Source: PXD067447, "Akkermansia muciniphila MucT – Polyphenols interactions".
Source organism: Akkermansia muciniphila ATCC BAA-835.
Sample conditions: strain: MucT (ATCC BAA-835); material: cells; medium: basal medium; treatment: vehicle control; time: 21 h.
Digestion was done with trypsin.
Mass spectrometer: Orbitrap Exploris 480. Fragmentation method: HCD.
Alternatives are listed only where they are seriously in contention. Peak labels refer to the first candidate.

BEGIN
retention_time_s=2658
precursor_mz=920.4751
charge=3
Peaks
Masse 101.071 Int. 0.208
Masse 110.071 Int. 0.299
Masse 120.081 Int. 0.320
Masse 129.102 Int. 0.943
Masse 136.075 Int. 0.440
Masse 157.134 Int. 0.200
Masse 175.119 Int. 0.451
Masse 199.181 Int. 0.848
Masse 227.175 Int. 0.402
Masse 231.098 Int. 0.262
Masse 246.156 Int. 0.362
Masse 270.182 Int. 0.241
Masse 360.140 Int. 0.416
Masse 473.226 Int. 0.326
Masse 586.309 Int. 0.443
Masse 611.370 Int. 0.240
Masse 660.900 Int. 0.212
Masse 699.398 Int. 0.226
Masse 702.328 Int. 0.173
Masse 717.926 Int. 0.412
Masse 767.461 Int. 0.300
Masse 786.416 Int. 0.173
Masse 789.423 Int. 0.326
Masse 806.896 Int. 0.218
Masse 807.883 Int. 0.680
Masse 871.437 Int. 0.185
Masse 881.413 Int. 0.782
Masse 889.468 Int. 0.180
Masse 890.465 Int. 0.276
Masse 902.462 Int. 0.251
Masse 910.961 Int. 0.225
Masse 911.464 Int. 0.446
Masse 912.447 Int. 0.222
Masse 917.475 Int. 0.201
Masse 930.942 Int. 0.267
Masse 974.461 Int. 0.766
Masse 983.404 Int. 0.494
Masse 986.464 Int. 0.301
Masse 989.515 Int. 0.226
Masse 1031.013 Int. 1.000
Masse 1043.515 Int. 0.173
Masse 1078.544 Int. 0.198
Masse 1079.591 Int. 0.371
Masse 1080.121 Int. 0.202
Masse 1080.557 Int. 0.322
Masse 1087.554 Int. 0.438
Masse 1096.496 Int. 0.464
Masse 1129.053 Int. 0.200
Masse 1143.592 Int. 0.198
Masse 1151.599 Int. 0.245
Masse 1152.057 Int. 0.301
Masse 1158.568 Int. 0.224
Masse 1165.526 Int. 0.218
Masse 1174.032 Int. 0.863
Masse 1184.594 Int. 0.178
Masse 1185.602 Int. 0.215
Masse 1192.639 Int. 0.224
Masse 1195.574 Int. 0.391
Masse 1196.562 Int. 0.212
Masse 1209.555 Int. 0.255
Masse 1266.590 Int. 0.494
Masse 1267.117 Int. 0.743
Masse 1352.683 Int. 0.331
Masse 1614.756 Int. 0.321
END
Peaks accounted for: {"y1 +R": 175.119, "y9": 983.404, "y10 +L": 1096.496, "y11 +V": 1195.574, "y12 +A": 1266.590, "y13(2+) +H": 702.328, "y15 +PN": 1614.756, "y15(2+)": 807.883, "y16(2+) +F": 881.413, "y17(2+) +V": 930.942, "y18(2+) +S": 974.461, "y19(2+) +L": 1031.013, "y20(2+) +I": 1087.554, "y21(2+) +E": 1152.057, "y23(2+) +TE": 1267.117, "b2 +LI": 227.175, "b5 +TEE": 586.309, "b6 +I": 699.398, "y20-H2O(2+)": 1078.544, "a2": 199.181, "TE internal": 231.098, "VLG internal": 270.182, "TEE internal": 360.140, "ITEE internal": 473.226, "imm(H)": 110.071, "imm(F)": 120.081, "imm(Y)": 136.075}
First choice: LITEEILSVFPNHAVLGEEGYTGDR
Conf.: 0.90
Mods: none; Molecular formula: C123H191N31O41; Calculated monoisotopic mass: 2758.3814 Da; Intensity explained: 54%; Backbone bonds with an ion: 14 of 24